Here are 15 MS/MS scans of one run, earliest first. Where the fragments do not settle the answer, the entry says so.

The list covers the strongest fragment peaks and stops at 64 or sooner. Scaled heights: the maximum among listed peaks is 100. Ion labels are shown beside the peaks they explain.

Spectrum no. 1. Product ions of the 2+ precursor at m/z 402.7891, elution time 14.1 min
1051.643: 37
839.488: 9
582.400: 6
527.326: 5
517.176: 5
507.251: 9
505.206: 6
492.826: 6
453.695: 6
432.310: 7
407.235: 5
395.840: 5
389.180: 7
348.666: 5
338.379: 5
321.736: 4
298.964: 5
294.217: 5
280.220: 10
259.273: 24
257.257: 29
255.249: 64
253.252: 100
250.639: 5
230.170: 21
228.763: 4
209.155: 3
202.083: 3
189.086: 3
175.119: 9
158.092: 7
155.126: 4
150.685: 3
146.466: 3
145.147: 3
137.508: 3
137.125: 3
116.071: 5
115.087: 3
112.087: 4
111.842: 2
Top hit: not identified

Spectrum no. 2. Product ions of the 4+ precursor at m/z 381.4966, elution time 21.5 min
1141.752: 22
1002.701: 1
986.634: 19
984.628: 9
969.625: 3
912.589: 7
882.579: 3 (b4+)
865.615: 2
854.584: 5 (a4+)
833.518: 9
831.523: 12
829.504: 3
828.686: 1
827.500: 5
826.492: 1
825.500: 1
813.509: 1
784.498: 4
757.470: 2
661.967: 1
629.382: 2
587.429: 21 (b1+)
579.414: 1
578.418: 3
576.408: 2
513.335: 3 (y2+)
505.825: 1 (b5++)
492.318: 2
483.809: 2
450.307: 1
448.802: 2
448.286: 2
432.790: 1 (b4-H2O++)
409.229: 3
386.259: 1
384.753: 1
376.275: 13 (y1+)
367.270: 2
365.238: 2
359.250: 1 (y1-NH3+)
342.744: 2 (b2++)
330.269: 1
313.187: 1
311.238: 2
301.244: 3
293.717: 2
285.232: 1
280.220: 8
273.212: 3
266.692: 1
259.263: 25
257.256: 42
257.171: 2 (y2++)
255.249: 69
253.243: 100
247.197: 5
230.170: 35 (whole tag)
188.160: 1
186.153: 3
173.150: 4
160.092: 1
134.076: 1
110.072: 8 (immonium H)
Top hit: (+229.16)-K(+229.16)PPTQHK(+229.16) (confidence 75%); alternatively something unlisted (confidence 25%)

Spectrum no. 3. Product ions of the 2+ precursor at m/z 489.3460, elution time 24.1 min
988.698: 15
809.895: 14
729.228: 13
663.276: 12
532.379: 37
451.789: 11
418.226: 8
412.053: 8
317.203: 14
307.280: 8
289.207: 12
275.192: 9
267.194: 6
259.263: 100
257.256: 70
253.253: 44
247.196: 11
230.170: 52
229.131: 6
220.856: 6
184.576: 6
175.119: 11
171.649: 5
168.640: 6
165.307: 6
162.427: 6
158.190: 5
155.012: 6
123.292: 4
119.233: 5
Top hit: unidentified

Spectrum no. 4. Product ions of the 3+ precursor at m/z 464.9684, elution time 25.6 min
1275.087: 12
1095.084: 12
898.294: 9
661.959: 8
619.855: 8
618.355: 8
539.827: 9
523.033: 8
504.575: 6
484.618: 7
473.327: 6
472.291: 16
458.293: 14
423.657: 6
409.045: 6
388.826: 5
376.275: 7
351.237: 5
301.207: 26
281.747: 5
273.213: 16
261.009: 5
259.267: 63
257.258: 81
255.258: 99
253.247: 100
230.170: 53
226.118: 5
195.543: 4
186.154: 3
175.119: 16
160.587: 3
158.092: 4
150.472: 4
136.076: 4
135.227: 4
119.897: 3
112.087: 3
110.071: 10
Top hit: no confident match

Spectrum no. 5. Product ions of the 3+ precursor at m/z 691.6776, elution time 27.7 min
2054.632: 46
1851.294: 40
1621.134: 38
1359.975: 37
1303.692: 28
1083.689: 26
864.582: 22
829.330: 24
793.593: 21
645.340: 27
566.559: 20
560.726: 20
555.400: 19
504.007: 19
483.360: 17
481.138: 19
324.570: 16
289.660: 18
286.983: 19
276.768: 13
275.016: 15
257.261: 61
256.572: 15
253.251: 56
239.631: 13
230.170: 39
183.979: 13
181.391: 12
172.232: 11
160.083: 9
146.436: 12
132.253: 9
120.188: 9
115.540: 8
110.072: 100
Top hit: unknown

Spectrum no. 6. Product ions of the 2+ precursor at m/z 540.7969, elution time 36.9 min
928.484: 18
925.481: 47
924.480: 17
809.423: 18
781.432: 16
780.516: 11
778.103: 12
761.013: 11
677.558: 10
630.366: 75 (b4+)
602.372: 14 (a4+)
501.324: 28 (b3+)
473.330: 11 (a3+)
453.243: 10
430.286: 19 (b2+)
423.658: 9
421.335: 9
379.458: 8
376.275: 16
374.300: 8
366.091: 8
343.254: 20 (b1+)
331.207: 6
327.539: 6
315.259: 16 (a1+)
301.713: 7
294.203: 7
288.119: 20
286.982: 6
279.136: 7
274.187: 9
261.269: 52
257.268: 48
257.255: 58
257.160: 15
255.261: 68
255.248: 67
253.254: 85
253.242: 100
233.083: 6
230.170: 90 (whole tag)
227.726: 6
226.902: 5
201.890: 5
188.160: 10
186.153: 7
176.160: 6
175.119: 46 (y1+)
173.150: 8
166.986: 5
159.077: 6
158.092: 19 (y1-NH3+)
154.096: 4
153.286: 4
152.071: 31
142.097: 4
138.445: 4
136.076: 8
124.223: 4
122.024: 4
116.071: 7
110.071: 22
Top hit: (+229.16)-ISAEEFR (confidence 35%); alternatively (+229.16)-LSAEEFR (confidence 35%); alternatively something unlisted (confidence 30%)

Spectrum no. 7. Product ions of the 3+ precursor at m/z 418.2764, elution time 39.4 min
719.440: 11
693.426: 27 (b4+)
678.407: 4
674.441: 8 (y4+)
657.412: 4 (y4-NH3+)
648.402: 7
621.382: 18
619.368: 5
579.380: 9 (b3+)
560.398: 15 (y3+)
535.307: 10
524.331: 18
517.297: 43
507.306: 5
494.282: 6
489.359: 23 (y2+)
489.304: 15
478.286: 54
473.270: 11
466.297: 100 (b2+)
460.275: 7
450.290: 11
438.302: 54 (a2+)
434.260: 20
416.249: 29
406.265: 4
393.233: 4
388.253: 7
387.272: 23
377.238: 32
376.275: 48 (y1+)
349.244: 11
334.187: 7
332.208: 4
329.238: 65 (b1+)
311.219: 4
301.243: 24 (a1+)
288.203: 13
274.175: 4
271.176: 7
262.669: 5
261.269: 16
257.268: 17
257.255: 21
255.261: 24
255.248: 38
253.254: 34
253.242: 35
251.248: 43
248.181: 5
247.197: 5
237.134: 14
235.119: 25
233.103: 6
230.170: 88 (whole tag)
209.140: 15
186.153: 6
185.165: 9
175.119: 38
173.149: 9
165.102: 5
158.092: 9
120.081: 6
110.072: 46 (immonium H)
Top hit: (+229.16)-VHLNALK(+229.16) (confidence 95%)

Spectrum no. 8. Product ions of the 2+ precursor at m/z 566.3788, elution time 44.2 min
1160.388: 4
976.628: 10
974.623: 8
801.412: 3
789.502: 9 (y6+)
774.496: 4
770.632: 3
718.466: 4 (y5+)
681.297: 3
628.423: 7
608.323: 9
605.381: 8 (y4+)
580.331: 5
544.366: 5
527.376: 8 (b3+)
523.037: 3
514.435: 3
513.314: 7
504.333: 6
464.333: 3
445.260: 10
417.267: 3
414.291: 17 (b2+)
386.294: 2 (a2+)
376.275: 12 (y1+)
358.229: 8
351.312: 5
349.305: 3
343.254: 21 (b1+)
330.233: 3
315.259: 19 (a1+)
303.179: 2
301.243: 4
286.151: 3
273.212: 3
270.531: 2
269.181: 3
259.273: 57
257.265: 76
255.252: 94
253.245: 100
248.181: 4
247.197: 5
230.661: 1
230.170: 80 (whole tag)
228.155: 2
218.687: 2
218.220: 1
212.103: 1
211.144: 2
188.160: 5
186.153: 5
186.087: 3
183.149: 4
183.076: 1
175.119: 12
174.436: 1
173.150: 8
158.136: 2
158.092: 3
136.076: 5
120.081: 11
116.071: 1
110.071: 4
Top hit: (+229.16)-IAIGTAK(+229.16) (confidence 15%); alternatively (+229.16)-IALGTAK(+229.16) (confidence 15%); alternatively something unlisted (confidence 70%)

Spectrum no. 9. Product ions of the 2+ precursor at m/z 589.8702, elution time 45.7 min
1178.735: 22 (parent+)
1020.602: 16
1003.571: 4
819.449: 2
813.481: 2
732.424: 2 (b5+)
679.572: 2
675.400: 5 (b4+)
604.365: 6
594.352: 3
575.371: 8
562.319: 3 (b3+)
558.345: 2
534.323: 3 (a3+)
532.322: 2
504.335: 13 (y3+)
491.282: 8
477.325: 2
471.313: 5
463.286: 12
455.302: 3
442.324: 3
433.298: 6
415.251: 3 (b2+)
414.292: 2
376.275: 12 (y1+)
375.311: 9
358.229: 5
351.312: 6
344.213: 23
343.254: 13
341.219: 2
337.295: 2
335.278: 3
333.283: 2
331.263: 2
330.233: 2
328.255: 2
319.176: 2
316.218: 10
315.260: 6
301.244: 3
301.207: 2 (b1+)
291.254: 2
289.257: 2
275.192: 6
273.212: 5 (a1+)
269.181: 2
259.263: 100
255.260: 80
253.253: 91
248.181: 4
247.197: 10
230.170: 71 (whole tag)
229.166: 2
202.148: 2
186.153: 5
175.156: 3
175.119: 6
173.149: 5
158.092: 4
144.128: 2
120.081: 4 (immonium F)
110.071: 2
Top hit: (+229.16)-ANFLGAK(+229.16) (confidence 60%); alternatively (+229.16)-AGLGFQK(+229.16) (confidence 5%); alternatively something unlisted (confidence 35%)

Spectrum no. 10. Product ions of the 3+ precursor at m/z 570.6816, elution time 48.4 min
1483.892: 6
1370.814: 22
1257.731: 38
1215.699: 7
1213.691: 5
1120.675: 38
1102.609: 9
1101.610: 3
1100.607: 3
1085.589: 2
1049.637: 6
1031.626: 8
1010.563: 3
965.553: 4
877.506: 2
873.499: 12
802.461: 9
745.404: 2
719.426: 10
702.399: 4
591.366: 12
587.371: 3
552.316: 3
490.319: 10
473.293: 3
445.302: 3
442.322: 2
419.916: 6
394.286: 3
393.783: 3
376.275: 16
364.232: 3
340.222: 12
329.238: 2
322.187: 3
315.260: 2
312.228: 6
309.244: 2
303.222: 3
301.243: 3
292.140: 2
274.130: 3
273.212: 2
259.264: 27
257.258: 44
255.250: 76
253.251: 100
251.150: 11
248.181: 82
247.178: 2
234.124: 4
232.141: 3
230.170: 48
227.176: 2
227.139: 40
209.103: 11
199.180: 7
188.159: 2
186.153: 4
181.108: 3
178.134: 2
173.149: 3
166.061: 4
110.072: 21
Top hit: unknown

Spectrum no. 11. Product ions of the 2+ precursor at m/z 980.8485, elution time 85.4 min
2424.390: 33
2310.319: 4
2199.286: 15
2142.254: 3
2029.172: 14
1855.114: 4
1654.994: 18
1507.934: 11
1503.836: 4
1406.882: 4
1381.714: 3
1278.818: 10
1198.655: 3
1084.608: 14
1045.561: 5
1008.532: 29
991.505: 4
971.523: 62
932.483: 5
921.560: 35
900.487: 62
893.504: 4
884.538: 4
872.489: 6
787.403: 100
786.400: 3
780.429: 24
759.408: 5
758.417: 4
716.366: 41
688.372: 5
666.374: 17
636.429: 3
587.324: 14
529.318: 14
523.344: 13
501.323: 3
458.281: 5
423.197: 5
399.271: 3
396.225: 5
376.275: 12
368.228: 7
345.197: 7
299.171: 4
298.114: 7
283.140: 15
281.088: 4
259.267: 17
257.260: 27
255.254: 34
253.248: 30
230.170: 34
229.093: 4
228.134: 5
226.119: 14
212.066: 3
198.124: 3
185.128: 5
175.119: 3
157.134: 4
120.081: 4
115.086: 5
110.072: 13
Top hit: no reliable match
Some peaks fit a peptide that may have been co-isolated: (+229.16)-DLEEAIALNNSVPQGLSSSIFTQK(+229.16)PSTIFK(+229.16) [z=4] - y1+ 376.28, b2+ 458.28, y2+ 523.34, b3+ 587.32, y3+ 636.43, b4+ 716.37, b5+ 787.40, b6+ 900.49, y6+ 921.56, b7+ 971.52, b8+ 1084.61, b9+ 1198.66, y7+ 1278.82, y8+ 1406.88, y9+ 1507.93, y10+ 1654.99, y12+ 1855.11, y14+ 2029.17, y15+ 2142.25, y16+ 2199.29, y18+ 2424.39

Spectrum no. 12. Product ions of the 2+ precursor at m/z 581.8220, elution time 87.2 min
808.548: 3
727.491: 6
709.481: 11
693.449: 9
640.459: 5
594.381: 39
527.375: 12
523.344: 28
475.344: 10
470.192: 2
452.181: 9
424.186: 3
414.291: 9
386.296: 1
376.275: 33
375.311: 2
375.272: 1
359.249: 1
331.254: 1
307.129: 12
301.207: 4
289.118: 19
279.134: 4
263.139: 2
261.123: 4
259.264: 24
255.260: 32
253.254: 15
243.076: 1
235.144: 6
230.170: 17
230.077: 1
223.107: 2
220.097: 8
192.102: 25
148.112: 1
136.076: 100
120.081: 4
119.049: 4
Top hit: unidentified

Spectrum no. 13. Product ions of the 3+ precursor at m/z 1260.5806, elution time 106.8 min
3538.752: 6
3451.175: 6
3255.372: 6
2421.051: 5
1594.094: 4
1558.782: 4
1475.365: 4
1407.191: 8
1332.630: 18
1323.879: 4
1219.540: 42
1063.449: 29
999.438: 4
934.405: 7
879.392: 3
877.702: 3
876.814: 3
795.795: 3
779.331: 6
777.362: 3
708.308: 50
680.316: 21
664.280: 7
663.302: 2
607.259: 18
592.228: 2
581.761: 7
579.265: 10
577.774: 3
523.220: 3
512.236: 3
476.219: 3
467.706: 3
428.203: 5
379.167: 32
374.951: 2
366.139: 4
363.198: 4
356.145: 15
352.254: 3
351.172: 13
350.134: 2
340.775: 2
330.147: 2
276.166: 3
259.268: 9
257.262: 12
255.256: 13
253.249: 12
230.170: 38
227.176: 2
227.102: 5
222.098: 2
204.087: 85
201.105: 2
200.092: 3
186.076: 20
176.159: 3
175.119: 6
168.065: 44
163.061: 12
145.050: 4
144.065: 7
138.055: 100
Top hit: unidentified

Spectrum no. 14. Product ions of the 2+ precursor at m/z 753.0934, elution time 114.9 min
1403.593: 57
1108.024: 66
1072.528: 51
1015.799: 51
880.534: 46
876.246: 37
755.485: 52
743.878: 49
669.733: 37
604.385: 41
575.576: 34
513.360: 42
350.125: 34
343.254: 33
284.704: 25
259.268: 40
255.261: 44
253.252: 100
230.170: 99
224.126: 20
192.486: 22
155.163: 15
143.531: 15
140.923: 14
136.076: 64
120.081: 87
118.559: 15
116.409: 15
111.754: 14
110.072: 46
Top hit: no peptide assigned

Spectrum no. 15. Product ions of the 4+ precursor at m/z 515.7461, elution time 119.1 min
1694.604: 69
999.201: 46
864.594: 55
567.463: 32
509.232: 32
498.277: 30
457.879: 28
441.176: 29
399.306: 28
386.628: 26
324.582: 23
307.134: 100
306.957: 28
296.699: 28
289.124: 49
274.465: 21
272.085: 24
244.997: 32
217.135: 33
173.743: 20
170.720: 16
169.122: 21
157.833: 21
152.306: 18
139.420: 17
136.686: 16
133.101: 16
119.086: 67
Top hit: unknown

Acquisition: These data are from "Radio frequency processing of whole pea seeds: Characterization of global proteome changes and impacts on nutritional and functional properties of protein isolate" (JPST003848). Taxonomy: Lathyrus oleraceus subsp. oleraceus. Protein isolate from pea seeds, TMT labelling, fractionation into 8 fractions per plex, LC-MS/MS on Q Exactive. Recorded for this sample: material: seed protein isolate. Protease used: trypsin. Data were collected on Q Exactive.